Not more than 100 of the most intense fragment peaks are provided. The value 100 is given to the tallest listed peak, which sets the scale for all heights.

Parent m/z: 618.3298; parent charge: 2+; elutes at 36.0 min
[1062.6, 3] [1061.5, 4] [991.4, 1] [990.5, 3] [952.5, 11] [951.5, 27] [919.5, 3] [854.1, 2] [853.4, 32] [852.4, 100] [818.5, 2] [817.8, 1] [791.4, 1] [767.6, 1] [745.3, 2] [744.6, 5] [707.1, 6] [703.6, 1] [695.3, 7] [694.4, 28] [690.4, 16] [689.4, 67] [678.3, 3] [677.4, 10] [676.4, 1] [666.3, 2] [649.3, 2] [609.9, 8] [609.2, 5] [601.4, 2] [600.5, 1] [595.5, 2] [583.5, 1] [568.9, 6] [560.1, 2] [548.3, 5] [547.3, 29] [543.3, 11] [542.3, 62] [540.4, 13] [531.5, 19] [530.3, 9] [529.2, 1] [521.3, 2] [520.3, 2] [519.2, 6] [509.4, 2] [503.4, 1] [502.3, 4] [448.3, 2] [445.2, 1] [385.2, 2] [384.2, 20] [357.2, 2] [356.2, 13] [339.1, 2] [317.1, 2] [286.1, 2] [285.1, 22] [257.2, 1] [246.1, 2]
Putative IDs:
1. VGQVYFPQAAR (0.99)
Molecular formula: C57H86N16O15
Monoisotopic mass: 1234.6459 Da
Precursor mass error: -0.7 ppm
Explained intensity: 85%
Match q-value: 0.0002
Precursor neutral mass: 1234.645 Da
Order taken from the database: none
Fragment matches: 246.1 -> y2, 285.1 -> b3, 317.1 -> y3, 356.2 -> a4, 384.2 -> b4, 385.2 -> b4 M+1, 445.2 -> y4, 530.3 -> b5-NH3, 540.4 -> y9^2, 542.3 -> y5, 543.3 -> y5 M+1, 547.3 -> b5, 548.3 -> b5 M+1, 568.9 -> y10^2, 666.3 -> a6, 677.4 -> b6-NH3, 678.3 -> b6-NH3 M+1, 689.4 -> y6, 690.4 -> y6 M+1, 694.4 -> b6, 695.3 -> b6 M+1, 791.4 -> b7, 852.4 -> y7, 853.4 -> y7 M+1, 919.5 -> b8, 951.5 -> y8, 952.5 -> y8 M+1, 990.5 -> b9, 991.4 -> b9 M+1, 1061.5 -> b10, 1062.6 -> b10 M+1

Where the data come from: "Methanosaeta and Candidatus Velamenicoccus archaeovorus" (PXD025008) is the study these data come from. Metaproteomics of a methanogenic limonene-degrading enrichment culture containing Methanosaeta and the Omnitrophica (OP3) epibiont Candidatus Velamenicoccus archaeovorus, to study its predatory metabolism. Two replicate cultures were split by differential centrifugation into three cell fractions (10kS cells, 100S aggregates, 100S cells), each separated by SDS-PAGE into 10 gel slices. The sample: run type: fraction series; organism: Methanosaeta and Candidatus Velamenicoccus archaeovorus (enrichment culture); material: cells; medium: methanogenic medium with limonene as carbon source; extract: 10 000 S pellet (10kS cells); fraction: gel slice 04. Peptides were produced with trypsin as the protease. The spectra come from LTQ Orbitrap Velos, and fragmentation was by CID. The fragment scans are low resolution (about ±0.5 m/z).